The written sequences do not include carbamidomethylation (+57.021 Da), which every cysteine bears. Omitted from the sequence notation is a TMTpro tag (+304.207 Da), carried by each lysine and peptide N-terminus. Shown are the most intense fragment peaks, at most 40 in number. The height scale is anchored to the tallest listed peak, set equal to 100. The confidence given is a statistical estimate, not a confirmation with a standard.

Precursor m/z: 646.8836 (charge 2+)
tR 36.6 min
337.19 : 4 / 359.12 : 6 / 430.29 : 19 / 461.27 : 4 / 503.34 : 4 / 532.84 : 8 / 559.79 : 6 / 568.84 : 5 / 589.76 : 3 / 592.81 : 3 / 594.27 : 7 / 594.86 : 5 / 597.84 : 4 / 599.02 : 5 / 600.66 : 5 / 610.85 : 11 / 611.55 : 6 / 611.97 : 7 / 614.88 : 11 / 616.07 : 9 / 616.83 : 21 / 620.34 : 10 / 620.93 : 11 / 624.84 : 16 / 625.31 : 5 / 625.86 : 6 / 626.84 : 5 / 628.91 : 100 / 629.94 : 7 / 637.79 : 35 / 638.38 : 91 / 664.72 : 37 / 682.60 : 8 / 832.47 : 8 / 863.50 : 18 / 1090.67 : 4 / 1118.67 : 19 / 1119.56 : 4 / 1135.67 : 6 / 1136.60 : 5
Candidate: RATTEAALR
P(correct): 99%
Modified residues: only the fixed ones
Chemical formula: C48[13C]7H98N16[15N]2O17
Calculated mass: 1291.7533 Da
Cleavages seen: 5 of 8
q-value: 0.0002
Organism: Streptomyces formicae
Measured neutral mass: 1291.753 Da
Explained peaks:
| m/z | ion |
|---|---|
| 359.12 | y3 |
| 430.29 | y4 |
| 461.27 | b1 |
| 503.34 | b7(2+) |
| 638.38 | parent-H2O(2+) |
| 832.47 | y8 |
| 863.50 | b5 |
| 1090.67 | a8 |
| 1118.67 | b8 |
| 1119.56 | b8+i |

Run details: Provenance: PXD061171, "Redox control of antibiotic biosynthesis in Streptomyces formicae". Biological source: Streptomyces formicae. Experimental condition: material: whole-cell biomass; medium: SFM agar; time: 5 days growth. The sample was digested using trypsin. Fragmentation by CID; spectra measured on Orbitrap Eclipse. MS2 resolution: low (0.5 m/z tolerance).